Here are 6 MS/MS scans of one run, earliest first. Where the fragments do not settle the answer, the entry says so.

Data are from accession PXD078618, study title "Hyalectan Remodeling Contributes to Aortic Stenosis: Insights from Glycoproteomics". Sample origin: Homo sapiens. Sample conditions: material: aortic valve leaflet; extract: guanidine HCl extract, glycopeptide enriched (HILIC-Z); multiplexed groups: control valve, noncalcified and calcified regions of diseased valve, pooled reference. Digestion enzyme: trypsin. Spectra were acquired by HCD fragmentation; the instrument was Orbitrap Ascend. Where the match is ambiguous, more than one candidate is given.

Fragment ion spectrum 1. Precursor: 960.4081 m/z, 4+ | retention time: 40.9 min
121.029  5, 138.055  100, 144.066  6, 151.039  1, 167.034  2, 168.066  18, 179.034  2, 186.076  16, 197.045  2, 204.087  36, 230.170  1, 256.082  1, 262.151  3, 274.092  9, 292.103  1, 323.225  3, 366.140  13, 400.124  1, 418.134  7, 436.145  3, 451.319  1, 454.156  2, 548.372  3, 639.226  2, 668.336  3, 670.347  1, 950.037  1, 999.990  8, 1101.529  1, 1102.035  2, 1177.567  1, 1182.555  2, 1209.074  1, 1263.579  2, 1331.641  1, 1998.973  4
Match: [+304.2071]-FEN[+2042.7196]QTGFPPPDSR
Confidence: 0.90
Competing matches: n/a
Monoisotopic mass: 3837.6058 Da | Precursor mass error: -0.6 ppm | Intensity explained: 83% | Bonds covered: 3 of 12 | Species: Homo sapiens
Peak identities:
121.029  5 [n/a], 138.055  100 [ox HexNAc fragment], 144.066  6 [ox HexNAc fragment], 151.039  1 [n/a], 167.034  2 [n/a], 168.066  18 [ox HexNAc-2H2O], 179.034  2 [n/a], 186.076  16 [ox HexNAc-H2O], 197.045  2 [n/a], 204.087  36 [ox HexNAc], 230.170  1 [n/a], 256.082  1 [n/a], 262.151  3 [y2], 274.092  9 [ox NeuAc-H2O], 292.103  1 [ox NeuAc], 323.225  3 [n/a], 366.140  13 [ox HexHexNAc], 400.124  1 [n/a], 418.134  7 [n/a], 436.145  3 [n/a], 451.319  1 [n/a], 454.156  2 [n/a], 548.372  3 [n/a], 639.226  2 [n/a], 668.336  3 [y6], 670.347  1 [n/a], 950.037  1 [n/a], 999.990  8 [Y1 2+], 1101.529  1 [y10], 1102.035  2 [n/a], 1177.567  1 [n/a], 1182.555  2 [Y3 2+], 1209.074  1 [n/a], 1263.579  2 [Y4 2+], 1331.641  1 [n/a], 1998.973  4 [Y1]

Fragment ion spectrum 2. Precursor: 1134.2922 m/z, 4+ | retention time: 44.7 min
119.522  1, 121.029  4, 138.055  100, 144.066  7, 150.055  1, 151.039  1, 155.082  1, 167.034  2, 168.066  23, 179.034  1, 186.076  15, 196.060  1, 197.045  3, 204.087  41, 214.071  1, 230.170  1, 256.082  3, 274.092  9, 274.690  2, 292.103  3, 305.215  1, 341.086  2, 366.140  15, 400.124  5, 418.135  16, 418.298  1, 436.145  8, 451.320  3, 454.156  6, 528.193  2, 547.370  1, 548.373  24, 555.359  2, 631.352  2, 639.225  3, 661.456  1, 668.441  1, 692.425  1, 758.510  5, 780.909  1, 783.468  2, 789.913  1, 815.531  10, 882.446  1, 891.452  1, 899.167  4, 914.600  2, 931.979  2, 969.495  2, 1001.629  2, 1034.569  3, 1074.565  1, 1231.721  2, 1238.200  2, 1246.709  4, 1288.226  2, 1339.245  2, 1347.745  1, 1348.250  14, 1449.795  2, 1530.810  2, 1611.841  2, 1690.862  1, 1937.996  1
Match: not identified

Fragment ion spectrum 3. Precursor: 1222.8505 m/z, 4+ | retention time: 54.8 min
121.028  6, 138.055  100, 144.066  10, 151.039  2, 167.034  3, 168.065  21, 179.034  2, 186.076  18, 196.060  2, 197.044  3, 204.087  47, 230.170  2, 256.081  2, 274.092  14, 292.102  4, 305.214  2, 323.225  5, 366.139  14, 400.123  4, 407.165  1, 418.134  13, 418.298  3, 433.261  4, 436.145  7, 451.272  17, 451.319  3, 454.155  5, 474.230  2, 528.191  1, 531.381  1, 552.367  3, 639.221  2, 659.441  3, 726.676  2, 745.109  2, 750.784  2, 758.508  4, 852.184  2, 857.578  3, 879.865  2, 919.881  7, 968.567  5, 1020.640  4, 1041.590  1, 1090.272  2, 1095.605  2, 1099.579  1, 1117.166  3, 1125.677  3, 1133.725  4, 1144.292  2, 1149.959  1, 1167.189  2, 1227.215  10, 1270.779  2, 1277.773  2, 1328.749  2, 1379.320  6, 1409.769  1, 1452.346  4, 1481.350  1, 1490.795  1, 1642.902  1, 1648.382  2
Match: [+304.2071]-LLQVVYLHSNNITK[+304.2071], glycosylated (about 2637 Da of glycan, composition uncertain), taking the precursor as the M+1 isotope peak
Confidence: 0.90
Competing matches: n/a
Peak identities:
121.028  6 [n/a], 138.055  100 [ox HexNAc fragment], 144.066  10 [ox HexNAc fragment], 151.039  2 [n/a], 167.034  3 [n/a], 168.065  21 [ox HexNAc-2H2O], 179.034  2 [n/a], 186.076  18 [ox HexNAc-H2O], 196.060  2 [n/a], 197.044  3 [n/a], 204.087  47 [ox HexNAc], 230.170  2 [n/a], 256.081  2 [n/a], 274.092  14 [ox NeuAc-H2O], 292.102  4 [ox NeuAc], 305.214  2 [whole tag], 323.225  5 [n/a], 366.139  14 [ox HexHexNAc], 400.123  4 [n/a], 407.165  1 [n/a], 418.134  13 [n/a], 418.298  3 [b1], 433.261  4 [n/a], 436.145  7 [n/a], 451.272  17 [n/a], 451.319  3 [y1], 454.155  5 [n/a], 474.230  2 [n/a], 528.191  1 [ox Hex2HexNAc], 531.381  1 [b2], 552.367  3 [y2], 639.221  2 [n/a], 659.441  3 [b3], 726.676  2 [n/a], 745.109  2 [n/a], 750.784  2 [Y0 3+], 758.508  4 [b4], 852.184  2 [n/a], 857.578  3 [b5], 879.865  2 [n/a], 919.881  7 [n/a], 968.567  5 [n/a], 1020.640  4 [b6], 1041.590  1 [n/a], 1090.272  2 [n/a], 1095.605  2 [n/a], 1099.579  1 [n/a], 1117.166  3 [n/a], 1125.677  3 [Y0 2+], 1133.725  4 [b7], 1144.292  2 [n/a], 1149.959  1 [n/a], 1167.189  2 [n/a], 1227.215  10 [Y1 2+], 1270.779  2 [b8], 1277.773  2 [n/a], 1328.749  2 [Y2 2+], 1379.320  6 [n/a], 1409.769  1 [Y3 2+], 1452.346  4 [n/a], 1481.350  1 [n/a], 1490.795  1 [Y4 2+], 1642.902  1 [n/a], 1648.382  2 [n/a]

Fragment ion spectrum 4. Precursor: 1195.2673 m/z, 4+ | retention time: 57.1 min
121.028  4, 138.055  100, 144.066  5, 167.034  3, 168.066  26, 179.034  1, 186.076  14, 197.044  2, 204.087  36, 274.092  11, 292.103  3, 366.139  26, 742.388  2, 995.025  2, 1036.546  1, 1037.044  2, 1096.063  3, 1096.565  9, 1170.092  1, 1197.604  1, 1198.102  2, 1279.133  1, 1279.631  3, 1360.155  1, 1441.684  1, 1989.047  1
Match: not identified

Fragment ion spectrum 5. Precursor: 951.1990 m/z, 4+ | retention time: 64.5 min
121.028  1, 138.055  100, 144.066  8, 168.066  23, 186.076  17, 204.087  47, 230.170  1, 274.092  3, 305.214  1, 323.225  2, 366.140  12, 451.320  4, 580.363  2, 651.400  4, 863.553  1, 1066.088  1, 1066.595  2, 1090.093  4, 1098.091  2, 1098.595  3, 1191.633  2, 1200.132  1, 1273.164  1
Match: [+304.2071]-N[+1825.6610]MTLFSDLVAEK[+304.2071]
Confidence: 0.90
Competing matches: n/a
Monoisotopic mass: 3800.7555 Da | Precursor mass error: +3.0 ppm | Intensity explained: 93% | Bonds covered: 4 of 11 | Species: Homo sapiens
Peak identities:
121.028  1 [n/a], 138.055  100 [ox HexNAc fragment], 144.066  8 [ox HexNAc fragment], 168.066  23 [ox HexNAc-2H2O], 186.076  17 [ox HexNAc-H2O], 204.087  47 [ox HexNAc], 230.170  1 [n/a], 274.092  3 [n/a], 305.214  1 [whole tag], 323.225  2 [n/a], 366.140  12 [ox HexHexNAc], 451.320  4 [y1], 580.363  2 [y2], 651.400  4 [y3], 863.553  1 [y5], 1066.088  1 [n/a], 1066.595  2 [n/a], 1090.093  4 [Y1 2+], 1098.091  2 [n/a], 1098.595  3 [n/a], 1191.633  2 [Y2 2+], 1200.132  1 [n/a], 1273.164  1 [n/a]

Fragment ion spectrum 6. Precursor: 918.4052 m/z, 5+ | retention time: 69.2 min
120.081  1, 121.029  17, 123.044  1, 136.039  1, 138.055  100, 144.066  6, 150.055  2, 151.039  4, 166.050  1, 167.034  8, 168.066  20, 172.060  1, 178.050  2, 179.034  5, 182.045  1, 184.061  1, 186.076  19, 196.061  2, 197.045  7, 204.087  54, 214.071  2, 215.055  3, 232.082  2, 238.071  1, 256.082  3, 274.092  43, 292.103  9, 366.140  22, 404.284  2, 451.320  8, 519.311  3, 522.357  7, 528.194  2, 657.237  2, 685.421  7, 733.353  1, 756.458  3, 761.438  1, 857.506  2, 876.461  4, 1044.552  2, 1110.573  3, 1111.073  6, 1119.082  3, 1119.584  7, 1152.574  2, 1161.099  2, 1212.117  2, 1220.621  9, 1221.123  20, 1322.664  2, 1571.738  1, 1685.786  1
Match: [+304.2071]-VDLEDFENNTAYAK[+304.2071] carrying about 2351 Da of N-glycan of unsettled composition
Confidence: 0.90
Competing matches: n/a
Peak identities:
120.081  1 [imm. F], 121.029  17 [n/a], 123.044  1 [n/a], 136.039  1 [n/a], 138.055  100 [ox HexNAc fragment], 144.066  6 [ox HexNAc fragment], 150.055  2 [n/a], 151.039  4 [n/a], 166.050  1 [n/a], 167.034  8 [n/a], 168.066  20 [ox HexNAc-2H2O], 172.060  1 [n/a], 178.050  2 [n/a], 179.034  5 [n/a], 182.045  1 [n/a], 184.061  1 [n/a], 186.076  19 [ox HexNAc-H2O], 196.061  2 [n/a], 197.045  7 [n/a], 204.087  54 [ox HexNAc], 214.071  2 [n/a], 215.055  3 [n/a], 232.082  2 [n/a], 238.071  1 [n/a], 256.082  3 [n/a], 274.092  43 [n/a], 292.103  9 [n/a], 366.140  22 [ox HexHexNAc], 404.284  2 [b1], 451.320  8 [y1], 519.311  3 [b2], 522.357  7 [y2], 528.194  2 [ox Hex2HexNAc], 657.237  2 [n/a], 685.421  7 [y3], 733.353  1 [n/a], 756.458  3 [y4], 761.438  1 [b4], 857.506  2 [y5], 876.461  4 [b5], 1044.552  2 [n/a], 1110.573  3 [n/a], 1111.073  6 [n/a], 1119.082  3 [Y0 2+], 1119.584  7 [Y0 2+ isotope], 1152.574  2 [b7], 1161.099  2 [n/a], 1212.117  2 [n/a], 1220.621  9 [Y1 2+], 1221.123  20 [Y1 2+ isotope], 1322.664  2 [n/a], 1571.738  1 [n/a], 1685.786  1 [n/a]